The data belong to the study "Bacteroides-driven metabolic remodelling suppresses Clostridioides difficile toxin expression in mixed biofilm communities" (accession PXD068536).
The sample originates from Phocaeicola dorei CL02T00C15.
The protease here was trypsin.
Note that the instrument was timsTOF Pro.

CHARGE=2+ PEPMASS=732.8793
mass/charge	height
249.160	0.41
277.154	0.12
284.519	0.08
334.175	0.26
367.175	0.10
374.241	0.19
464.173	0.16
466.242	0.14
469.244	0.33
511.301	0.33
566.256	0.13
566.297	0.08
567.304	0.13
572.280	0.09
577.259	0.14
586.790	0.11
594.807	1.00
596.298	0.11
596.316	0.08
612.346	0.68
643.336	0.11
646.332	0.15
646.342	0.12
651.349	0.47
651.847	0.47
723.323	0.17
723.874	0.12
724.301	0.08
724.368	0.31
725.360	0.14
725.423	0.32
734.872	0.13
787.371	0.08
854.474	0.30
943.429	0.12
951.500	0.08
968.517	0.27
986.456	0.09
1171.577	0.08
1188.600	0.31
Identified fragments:
mz,ion
594.807,y10^2+
612.346,y5
651.847,y11^2+ isotope
651.349,y11^2+
249.160,a2
511.301,y4
725.423,y6
1188.600,y10
724.368,precursor-NH3^2+
854.474,y7
968.517,y8
334.175,b3
374.241,y3
466.242,THQV internal
277.154,b2
723.874,precursor-H2O^2+
367.175,THQ internal
566.297,y9^2+
1171.577,y10-NH3
951.500,y8-NH3
Proposed sequence: YLGYNEITHQVK (99%)
Explained intensity: 70%; Backbone bonds with an ion: 9 of 11; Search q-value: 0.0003